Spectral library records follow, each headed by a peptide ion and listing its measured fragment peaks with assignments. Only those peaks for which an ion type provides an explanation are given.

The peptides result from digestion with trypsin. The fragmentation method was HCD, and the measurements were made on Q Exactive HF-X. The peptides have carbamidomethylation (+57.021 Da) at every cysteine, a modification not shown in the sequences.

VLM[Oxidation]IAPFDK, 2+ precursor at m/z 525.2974
120.083, int 376 F immonium; 129.104, int 166 y1-H2O
130.088, int 111 y1-NH3; 147.115, int 214 y1
185.168, int 912 a2; 213.163, int 387 b2
233.135, int 165 int(LM[Oxidation]-CO); 235.110, int 183 int(FD-CO)
261.130, int 268 int(LM[Oxidation]); 262.144, int 151 y2
263.106, int 68 int(FD); 332.168, int 130 int(M[Oxidation]IA)
360.159, int 136 int(PFD); 360.201, int 228 b3
387.219, int 193 y7-CH4SO^2; 409.214, int 65 y3
419.218, int 127 y7^2; 443.762, int 125 y8-CH4SO^2
475.763, int 100 y8^2; 488.257, int 72 y4-H2O
493.297, int 94 precursor-CH4SO^2; 506.268, int 999 y4
577.306, int 547 y5; 690.392, int 488 y6
773.430, int 369 y7-CH4SO; 837.429, int 492 y7
950.514, int 58 y8
Match confidence: 0.99

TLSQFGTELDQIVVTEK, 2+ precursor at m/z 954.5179
101.073, int 152 Q immonium; 120.083, int 75 F immonium
129.104, int 98 y1-H2O; 130.088, int 75 y1-NH3
147.115, int 211 y1; 187.147, int 999 a2
198.090, int 85 int(SQ-H2O); 215.142, int 872 b2
216.101, int 689 int(SQ); 258.149, int 103 y2-H2O
276.163, int 141 y2; 284.165, int 113 b3-H2O
302.174, int 144 b3; 329.187, int 56 int(LSQ)
363.171, int 144 int(SQF); 377.209, int 848 y3
412.225, int 254 b4-H2O; 430.236, int 175 b4
476.279, int 655 y4; 549.311, int 107 a5
559.295, int 112 b5-H2O; 575.349, int 426 y5
577.305, int 152 b5; 688.434, int 130 y6
730.899, int 57 y13-H2O^2; 731.395, int 64 y13-NH3^2
739.900, int 56 y13^2; 794.924, int 91 y14-H2O^2
795.427, int 98 y14-H2O^2 iso1; 799.462, int 60 y7-NH3
816.496, int 164 y7; 838.442, int 75 y15-H2O^2
846.410, int 60 b8-H2O; 931.523, int 318 y8
945.508, int 54 precursor-H2O^2; 946.008, int 74 precursor-NH3^2
1044.608, int 352 y9; 1173.652, int 276 y10
1274.703, int 215 y11; 1313.717, int 96 y12-H2O
1331.724, int 726 y12; 1460.782, int 58 y13-H2O
1478.795, int 415 y13; 1693.895, int 58 y15
1694.886, int 69 y15 iso1
Match confidence: 0.99

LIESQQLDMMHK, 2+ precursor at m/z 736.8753
110.073, int 270 H immonium; 129.104, int 368 y1-H2O
130.088, int 144 y1-NH3; 147.115, int 351 y1
199.183, int 999 a2; 227.179, int 413 b2
284.177, int 160 y2; 356.223, int 128 b3
614.785, int 134 y10-H2O^2; 623.793, int 125 y10^2
661.289, int 160 y5; 774.376, int 156 y6
1117.529, int 249 y9; 1246.584, int 603 y10
Match confidence: 0.99